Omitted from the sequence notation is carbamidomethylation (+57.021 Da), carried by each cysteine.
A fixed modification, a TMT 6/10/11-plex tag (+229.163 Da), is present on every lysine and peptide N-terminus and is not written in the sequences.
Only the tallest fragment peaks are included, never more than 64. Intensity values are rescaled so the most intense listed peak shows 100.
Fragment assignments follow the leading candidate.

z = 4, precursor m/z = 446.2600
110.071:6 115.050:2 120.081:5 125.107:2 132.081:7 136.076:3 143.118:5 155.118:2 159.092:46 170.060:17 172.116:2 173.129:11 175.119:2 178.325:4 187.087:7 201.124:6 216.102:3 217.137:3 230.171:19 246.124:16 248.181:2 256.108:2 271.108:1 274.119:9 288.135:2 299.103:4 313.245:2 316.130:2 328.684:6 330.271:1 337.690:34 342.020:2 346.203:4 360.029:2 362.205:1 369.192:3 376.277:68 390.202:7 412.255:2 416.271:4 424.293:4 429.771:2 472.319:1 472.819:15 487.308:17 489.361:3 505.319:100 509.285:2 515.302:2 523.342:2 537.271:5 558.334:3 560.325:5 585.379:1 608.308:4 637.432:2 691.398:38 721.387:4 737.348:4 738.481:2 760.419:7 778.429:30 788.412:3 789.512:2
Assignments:
- y1, 376.277
- y3^2, 424.293
- y4^2, 472.819
- y5^2, 523.342
- b1, 390.202
- b2, 537.271
- b3, 608.308
- b4, 737.348
- a1, 362.205
- immonium F, 120.081
- tag ion, 230.171
Candidates, best first:
1. CFAETPNKK (0.99)
Modified residues: only the fixed ones; Precursor mass error: -0.3 ppm; Source protein: 116 kDa U5 small nuclear ribonucleoprotein component (EFTUD2, Q15029); Organism: Homo sapiens

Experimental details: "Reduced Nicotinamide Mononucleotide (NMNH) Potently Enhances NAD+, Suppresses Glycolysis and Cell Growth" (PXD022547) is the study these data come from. The sample material stems from Homo sapiens. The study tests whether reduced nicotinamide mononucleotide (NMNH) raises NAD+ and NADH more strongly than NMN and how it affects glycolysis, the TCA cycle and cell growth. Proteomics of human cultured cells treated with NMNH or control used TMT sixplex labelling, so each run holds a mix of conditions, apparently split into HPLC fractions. Recorded for this sample: material: cultured cells. The protein sample was treated with trypsin for digestion. The instrument in this experiment was Orbitrap Fusion Lumos; ions were fragmented by HCD.